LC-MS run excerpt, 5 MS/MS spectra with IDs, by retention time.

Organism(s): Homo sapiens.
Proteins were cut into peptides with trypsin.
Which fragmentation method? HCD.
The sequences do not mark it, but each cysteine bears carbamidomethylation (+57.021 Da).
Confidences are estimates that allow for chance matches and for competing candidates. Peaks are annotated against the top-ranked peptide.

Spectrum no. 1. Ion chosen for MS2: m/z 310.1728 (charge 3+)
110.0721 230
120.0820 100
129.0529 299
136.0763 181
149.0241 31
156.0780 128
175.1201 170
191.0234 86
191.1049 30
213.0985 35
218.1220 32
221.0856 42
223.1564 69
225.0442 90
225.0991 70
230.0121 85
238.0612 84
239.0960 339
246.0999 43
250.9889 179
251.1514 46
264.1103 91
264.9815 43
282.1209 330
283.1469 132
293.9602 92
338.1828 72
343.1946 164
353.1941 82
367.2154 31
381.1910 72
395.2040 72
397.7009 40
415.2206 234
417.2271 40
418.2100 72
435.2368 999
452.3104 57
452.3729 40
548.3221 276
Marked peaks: 175.12 -> y1+ +R; 338.18 -> y2+ +Y; 435.24 -> y3+ +P; 218.12 -> y3++; 548.32 -> y4+ +I; 343.19 -> y5++ +H; 415.22 -> y7++ +GS; 381.19 -> b4+; 417.23 -> y3-H2O+; 418.21 -> y3-NH3+; 353.19 -> a4+; 223.16 -> internal HI-CO; 225.10 -> internal SH; 251.15 -> internal HI; 264.11 -> internal GSH-H2O; 282.12 -> internal GSH; 395.20 -> internal GSHI; 110.07 -> Imm-H; 136.08 -> Imm-Y
Proposed peptides:
1. VGSHIPYR (confidence 99%)

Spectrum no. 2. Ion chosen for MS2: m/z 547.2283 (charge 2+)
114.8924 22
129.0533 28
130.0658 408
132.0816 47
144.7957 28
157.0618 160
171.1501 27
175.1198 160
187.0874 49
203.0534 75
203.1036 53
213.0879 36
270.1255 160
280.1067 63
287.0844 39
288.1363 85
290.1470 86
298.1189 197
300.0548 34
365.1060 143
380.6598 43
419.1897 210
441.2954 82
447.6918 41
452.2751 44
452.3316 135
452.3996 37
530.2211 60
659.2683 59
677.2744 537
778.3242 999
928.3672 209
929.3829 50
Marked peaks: 175.12 -> y1+ +R; 290.15 -> y2+ +D; 419.19 -> y3+ +E; 677.27 -> y5+ +EE; 778.32 -> y6+ +T; 530.22 -> y4-H2O+; 659.27 -> y5-H2O+; 380.66 -> y6-H2O++; 298.12 -> b2-H2O+; 288.14 -> a2+
Proposed peptides:
1. EWTEEEDR (confidence 99%)

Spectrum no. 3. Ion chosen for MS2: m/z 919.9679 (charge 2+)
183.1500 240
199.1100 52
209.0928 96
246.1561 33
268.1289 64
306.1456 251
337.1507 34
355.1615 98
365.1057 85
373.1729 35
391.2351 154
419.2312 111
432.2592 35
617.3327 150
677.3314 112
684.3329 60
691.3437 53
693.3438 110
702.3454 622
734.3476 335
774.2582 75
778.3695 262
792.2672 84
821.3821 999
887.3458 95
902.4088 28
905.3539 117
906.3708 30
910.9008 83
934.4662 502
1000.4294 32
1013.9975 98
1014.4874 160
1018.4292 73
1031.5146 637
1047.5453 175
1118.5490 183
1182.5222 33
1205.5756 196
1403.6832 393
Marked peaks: 246.16 -> y2+ +AR; 432.26 -> y4+ +SV; 691.34 -> y7+ +SGD; 778.37 -> y8+ +S; 934.47 -> y10+ +GV; 1031.51 -> y11+ +P; 1118.55 -> y12+ +S; 1205.58 -> y13+ +S; 1403.68 -> y15+ +PT; 702.35 -> y15++; 1014.49 -> y11-NH3+; 693.34 -> y15-H2O++; 209.09 -> b2-NH3+; 306.15 -> b3-NH3+; 419.23 -> b4-NH3+; 617.33 -> b6-NH3+; 199.11 -> internal PT; 373.17 -> internal PTSS
Proposed peptides:
1. QPPLPTSSPGVSSGDSVAR (confidence 99%)

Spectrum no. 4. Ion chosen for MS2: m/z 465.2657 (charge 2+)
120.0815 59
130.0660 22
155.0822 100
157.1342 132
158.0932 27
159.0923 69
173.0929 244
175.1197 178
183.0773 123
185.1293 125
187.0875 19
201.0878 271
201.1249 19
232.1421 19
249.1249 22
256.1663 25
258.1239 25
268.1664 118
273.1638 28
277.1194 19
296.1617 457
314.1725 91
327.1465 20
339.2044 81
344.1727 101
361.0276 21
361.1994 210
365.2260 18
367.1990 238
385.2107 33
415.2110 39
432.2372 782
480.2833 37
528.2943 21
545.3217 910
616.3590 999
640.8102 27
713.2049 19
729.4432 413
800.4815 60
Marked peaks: 175.12 -> y1+ +R; 361.20 -> y2+ +W; 432.24 -> y3+ +A; 545.32 -> y4+ +L; 273.16 -> y4++; 616.36 -> y5+ +A; 729.44 -> y6+ +L; 365.23 -> y6++; 800.48 -> y7+ +A; 201.09 -> b2+ +EA; 314.17 -> b3+ +L; 385.21 -> b4+ +A; 158.09 -> y1-NH3+; 344.17 -> y2-NH3+; 415.21 -> y3-NH3+; 528.29 -> y4-NH3+; 183.08 -> b2-H2O+; 296.16 -> b3-H2O+; 367.20 -> b4-H2O+; 480.28 -> b5-H2O+; 173.09 -> a2+; 157.13 -> internal AL-CO; 185.13 -> internal AL; 256.17 -> internal ALA; 258.12 -> internal AW; 159.09 -> Imm-W
Proposed peptides:
1. EALALAWR (confidence 99%)

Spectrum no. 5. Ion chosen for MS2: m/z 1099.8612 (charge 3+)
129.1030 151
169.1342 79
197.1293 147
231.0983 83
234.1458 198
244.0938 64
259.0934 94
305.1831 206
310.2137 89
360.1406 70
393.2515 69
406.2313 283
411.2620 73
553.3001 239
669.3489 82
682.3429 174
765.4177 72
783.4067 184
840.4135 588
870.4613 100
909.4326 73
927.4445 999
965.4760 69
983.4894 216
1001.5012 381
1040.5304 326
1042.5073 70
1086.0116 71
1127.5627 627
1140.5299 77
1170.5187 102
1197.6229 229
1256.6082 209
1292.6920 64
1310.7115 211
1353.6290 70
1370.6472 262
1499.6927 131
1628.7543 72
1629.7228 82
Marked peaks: 234.15 -> y2+ +SK; 305.18 -> y3+ +A; 406.23 -> y4+ +T; 553.30 -> y5+ +F; 682.34 -> y6+ +E; 840.41 -> y8+ +GT; 927.44 -> y9+ +S; 1040.53 -> y10+ +L; 1127.56 -> y11+ +S; 1256.61 -> y12+ +E; 1370.65 -> y13+ +N; 1499.69 -> y14+ +E; 870.46 -> b8+; 1001.50 -> b9+ +M; 1197.62 -> b11+ +PV; 1310.71 -> b12+ +I; 1086.01 -> b19++; 129.10 -> y1-H2O+; 909.43 -> y9-H2O+; 1353.63 -> y13-NH3+; 1140.53 -> y21-NH3++; 765.42 -> b7-H2O+; 983.49 -> b9-H2O+; 1292.69 -> b12-H2O+; 169.13 -> internal PV-CO; 197.13 -> internal PV; 231.10 -> internal TE; 244.09 -> internal EN; 259.09 -> internal EE; 310.21 -> internal PVI; 360.14 -> internal TEE; 411.26 -> internal PLSL; 669.35 -> internal PVITEE
Proposed peptides:
1. EDKPLSLSMPVITEEEENESLSGTEFTASK (confidence 99%)